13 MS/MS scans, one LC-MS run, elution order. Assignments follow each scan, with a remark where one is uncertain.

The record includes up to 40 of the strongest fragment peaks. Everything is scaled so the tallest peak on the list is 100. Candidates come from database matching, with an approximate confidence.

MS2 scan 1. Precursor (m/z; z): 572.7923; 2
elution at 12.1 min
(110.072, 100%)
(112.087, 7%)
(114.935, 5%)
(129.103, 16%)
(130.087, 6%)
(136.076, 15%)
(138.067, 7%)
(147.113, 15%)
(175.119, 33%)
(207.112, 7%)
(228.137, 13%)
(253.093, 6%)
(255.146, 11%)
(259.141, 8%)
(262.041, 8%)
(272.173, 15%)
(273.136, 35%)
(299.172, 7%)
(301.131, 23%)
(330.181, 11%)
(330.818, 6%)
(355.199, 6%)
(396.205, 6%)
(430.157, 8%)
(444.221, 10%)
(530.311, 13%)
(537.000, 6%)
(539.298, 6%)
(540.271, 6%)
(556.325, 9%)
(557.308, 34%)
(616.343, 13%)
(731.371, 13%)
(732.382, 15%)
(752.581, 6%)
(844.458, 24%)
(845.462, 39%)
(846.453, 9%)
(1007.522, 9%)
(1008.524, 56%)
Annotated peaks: none made
Sequences that fit: unassigned
Observed mass: 1143.570 Da

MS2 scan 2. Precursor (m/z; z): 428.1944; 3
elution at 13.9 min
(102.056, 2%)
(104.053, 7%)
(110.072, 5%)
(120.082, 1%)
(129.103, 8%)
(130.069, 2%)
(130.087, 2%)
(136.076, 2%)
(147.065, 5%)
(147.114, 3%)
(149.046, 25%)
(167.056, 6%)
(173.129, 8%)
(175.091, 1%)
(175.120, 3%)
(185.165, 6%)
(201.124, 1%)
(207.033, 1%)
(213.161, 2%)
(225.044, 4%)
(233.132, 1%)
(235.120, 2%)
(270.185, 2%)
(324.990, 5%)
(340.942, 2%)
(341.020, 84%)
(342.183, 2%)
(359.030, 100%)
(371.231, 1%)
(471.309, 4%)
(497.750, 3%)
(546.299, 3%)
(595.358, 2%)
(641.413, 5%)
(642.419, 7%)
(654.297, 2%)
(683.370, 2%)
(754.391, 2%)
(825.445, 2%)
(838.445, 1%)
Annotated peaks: none made
Sequences that fit: unidentified
Observed mass: 1281.561 Da

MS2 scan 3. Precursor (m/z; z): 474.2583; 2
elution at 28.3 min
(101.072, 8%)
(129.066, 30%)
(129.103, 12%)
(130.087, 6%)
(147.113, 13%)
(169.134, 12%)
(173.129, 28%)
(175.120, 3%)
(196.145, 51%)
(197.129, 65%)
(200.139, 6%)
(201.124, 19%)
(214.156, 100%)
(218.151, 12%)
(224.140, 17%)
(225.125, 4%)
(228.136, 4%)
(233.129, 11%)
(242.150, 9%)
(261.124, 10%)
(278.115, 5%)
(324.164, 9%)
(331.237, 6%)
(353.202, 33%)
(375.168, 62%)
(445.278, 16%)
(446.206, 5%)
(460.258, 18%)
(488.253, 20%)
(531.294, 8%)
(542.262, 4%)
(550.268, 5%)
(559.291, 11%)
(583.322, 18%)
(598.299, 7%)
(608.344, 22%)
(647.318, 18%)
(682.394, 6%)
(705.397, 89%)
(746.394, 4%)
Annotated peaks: none made
Sequences that fit: no confident match
Observed mass: 946.502 Da

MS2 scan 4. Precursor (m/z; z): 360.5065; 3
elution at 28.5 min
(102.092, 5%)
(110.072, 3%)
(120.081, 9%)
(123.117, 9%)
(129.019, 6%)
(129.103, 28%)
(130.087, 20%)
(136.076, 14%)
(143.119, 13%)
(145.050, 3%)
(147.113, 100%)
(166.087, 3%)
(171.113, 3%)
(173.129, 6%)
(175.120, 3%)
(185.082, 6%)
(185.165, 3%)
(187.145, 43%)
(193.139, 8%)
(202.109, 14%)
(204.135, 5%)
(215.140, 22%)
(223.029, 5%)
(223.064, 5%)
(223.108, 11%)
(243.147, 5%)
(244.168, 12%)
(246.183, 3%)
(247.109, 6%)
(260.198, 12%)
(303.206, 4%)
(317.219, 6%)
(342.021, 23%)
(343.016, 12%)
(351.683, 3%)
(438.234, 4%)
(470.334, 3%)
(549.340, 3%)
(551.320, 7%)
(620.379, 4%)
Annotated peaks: none made
Sequences that fit: unassigned
Observed mass: 1078.498 Da

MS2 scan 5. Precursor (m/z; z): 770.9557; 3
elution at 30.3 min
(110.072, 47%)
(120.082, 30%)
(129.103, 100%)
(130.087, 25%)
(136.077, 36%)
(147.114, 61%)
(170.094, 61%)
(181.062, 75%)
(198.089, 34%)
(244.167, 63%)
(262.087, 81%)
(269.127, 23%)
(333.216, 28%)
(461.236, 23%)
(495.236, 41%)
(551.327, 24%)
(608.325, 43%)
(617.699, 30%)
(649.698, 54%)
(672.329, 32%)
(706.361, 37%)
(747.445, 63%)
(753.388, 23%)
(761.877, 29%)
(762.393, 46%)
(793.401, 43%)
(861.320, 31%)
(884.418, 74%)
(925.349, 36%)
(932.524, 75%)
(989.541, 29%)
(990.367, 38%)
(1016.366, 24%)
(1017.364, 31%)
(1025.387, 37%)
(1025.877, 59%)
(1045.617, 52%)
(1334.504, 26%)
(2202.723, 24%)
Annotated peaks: none made
Sequences that fit: no reliable match
Observed mass: 2309.845 Da

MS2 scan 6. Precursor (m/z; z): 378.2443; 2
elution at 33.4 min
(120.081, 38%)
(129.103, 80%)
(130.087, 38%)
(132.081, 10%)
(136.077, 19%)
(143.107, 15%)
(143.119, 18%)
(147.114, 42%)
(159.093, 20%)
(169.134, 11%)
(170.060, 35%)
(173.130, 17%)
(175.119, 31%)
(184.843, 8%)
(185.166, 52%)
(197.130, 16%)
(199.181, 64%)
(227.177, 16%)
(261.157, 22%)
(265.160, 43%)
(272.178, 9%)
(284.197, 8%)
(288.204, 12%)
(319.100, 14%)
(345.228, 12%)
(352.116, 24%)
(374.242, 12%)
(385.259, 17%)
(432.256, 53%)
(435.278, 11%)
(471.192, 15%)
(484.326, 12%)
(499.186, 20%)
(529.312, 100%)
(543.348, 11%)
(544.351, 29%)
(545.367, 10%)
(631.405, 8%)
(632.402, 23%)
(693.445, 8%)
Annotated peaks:
  175.12 y1
  199.18 a2
  227.18 b2
  265.16 y5++
  345.23 y3
  432.26 y4
  529.31 y5
Sequences that fit:
1. LLPSLGR (toss-up, 40%)
Observed mass: 754.474 Da

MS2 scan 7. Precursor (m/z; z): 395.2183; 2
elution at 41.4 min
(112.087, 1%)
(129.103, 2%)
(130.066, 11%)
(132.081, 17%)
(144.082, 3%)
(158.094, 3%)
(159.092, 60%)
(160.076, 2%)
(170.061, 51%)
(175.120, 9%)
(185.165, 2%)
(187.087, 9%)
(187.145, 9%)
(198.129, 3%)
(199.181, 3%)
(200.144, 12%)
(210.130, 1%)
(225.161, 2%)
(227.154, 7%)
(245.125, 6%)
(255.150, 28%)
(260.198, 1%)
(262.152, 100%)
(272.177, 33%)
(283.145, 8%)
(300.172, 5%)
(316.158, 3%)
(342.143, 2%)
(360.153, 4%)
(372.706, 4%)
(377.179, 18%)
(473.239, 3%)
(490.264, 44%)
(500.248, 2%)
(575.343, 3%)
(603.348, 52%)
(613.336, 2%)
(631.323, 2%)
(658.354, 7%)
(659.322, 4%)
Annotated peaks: none made
Sequences that fit: no confident match
Observed mass: 788.422 Da

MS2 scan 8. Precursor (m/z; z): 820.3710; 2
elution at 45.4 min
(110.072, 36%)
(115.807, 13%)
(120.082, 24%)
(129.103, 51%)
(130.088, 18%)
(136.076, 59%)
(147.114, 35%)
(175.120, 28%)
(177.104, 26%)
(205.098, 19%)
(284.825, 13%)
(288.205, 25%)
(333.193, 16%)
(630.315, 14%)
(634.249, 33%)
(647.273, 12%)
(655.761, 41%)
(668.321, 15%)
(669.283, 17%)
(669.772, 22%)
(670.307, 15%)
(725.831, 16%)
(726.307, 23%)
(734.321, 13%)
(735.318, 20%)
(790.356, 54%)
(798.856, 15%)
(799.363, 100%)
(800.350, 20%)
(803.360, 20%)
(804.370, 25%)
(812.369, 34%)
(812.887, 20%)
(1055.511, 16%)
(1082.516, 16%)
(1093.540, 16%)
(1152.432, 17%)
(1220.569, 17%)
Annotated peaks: none made
Sequences that fit: no confident match
Observed mass: 1638.727 Da

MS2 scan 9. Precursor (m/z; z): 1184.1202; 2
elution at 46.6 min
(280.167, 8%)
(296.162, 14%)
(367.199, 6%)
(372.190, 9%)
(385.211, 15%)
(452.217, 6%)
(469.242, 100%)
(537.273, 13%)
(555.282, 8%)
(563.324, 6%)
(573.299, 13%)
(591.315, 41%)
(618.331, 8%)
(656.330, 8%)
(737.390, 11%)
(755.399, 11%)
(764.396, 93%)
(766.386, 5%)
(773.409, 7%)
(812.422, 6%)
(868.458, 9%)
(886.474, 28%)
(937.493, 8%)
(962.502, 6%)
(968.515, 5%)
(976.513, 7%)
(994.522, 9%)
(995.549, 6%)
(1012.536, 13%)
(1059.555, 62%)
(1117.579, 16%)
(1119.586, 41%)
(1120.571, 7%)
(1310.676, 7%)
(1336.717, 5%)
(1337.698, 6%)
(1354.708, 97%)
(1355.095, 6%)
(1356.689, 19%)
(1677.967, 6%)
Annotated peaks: none made
Sequences that fit: no reliable match
Observed mass: 2366.226 Da

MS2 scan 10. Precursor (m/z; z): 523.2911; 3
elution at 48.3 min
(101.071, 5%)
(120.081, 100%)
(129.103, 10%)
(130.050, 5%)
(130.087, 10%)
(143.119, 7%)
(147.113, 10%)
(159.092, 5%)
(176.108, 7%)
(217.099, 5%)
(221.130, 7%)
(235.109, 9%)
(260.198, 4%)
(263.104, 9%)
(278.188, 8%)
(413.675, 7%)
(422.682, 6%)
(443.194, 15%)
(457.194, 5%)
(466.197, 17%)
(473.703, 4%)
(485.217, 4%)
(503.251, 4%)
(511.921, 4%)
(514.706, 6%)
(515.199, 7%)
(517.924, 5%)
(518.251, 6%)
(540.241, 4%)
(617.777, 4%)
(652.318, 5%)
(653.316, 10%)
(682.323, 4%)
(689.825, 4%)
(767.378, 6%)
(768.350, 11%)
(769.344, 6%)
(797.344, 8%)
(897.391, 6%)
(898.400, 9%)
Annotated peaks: none made
Sequences that fit: none found
Observed mass: 1566.851 Da

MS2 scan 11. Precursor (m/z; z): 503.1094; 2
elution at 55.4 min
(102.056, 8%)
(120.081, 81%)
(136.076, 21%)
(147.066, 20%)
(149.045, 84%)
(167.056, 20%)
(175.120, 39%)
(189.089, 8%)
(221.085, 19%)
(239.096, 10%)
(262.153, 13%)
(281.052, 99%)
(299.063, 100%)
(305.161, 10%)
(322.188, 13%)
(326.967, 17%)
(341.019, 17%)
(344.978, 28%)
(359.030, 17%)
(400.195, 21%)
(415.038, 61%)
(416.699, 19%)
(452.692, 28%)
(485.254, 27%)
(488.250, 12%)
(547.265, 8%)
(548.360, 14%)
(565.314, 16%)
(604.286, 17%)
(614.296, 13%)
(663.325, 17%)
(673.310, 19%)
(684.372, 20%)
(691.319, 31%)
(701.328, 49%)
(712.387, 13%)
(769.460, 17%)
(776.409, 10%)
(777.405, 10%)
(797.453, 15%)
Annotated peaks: none made
Sequences that fit: no reliable match
Observed mass: 1004.204 Da
Seems to contain ions of: RNEFGSLSEYFR (3+, m/z 502.25): y1 175.12, y2 322.19, b3 400.20, y3 485.25, b4 547.27, b5 604.29, y4 614.30, b6 691.32, y5 701.33

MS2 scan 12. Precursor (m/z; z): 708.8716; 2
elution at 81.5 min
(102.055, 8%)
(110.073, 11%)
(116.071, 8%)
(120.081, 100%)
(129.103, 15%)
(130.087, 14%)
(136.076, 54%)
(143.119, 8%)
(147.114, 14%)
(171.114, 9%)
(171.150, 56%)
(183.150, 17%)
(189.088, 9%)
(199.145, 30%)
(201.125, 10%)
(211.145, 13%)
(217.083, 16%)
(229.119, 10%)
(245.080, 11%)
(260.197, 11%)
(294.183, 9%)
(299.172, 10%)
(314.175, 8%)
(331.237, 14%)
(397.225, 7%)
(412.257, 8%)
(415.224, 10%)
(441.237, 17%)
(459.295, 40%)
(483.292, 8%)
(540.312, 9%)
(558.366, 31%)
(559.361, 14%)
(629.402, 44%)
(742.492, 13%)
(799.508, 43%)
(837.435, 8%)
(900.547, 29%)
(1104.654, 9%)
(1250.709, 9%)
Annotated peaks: none made
Sequences that fit: unidentified
Observed mass: 1415.729 Da

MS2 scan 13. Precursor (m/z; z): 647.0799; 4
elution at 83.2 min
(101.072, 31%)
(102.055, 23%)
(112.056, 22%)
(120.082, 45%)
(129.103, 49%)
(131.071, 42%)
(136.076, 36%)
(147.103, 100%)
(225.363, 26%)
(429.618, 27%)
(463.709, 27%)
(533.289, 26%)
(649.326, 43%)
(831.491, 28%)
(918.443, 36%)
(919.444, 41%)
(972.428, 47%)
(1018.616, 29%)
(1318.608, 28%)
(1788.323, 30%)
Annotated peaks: none made
Sequences that fit: no peptide assigned
Observed mass: 2584.290 Da

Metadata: The sample was taken from Saccharomyces cerevisiae. Percoll-gradient purified mitochondria from YPGlyA-grown cells, guanidine lysis, acetone precipitation, tryptic digestion; Evosep One with Orbitrap Exploris 480, DDA positive mode; searches include phosphoadenosine (HKSTY) and phosphorylation variable modifications. Experimental condition: material: mitochondria; genotype: fmp40 deletion; method: Orbitrap Exploris 480, DDA positive mode. The digest was prepared with trypsin. The data were collected using HCD fragmentation.